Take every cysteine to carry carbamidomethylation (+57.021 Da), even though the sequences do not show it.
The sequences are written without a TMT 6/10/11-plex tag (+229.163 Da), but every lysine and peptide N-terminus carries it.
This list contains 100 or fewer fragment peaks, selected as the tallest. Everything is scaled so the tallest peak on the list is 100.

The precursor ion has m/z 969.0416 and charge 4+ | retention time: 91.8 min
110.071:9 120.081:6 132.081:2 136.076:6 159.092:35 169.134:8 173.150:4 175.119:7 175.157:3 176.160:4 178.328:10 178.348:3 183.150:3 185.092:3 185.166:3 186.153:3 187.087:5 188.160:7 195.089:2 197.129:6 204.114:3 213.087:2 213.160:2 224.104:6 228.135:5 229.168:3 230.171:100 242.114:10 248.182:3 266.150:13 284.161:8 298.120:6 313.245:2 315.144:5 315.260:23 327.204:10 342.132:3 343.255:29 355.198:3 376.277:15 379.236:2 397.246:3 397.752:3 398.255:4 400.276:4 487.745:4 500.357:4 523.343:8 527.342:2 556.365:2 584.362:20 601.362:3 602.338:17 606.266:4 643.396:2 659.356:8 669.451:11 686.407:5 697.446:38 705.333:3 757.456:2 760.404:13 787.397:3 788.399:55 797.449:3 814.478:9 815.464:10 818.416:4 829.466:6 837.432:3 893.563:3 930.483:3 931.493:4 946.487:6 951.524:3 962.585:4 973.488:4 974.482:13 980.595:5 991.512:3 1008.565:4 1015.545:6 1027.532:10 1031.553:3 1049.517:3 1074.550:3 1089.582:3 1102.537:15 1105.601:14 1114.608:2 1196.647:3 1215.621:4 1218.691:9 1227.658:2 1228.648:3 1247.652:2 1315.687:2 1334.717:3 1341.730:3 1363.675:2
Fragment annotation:
175.119 → y1
500.357 → y4
757.456 → y6
379.236 → y6++
814.478 → y7
1008.565 → y9
1105.601 → y10
1218.691 → y11
400.276 → b2
602.338 → b4
659.356 → b5
788.399 → b6
974.482 → b7
1102.537 → b8
1215.621 → b9
797.449 → y7-NH3
760.404 → a6
946.487 → a7
1074.550 → a8
327.204 → int. VLN
606.266 → int. PGHGQE
643.396 → int. GKVE
110.071 → imm(H)
159.092 → imm(W)
230.171 → cleaved tag
Candidate: GLSDGEWQLVLNVWGKVEADIPGHGQEVLIR
Match confidence: fairly confident
Monoisotopic mass: 3872.0991 Da
Precursor mass error: +9.9 ppm
Cleavages seen: 14 of 30
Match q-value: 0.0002
Protein match: Myoglobin (MB, P02144)
Precursor neutral mass: 3872.137 Da

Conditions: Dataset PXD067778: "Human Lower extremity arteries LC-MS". Sample: Homo sapiens. Cleaved with trypsin. Instrument: TripleTOF 5600; fragmentation: HCD.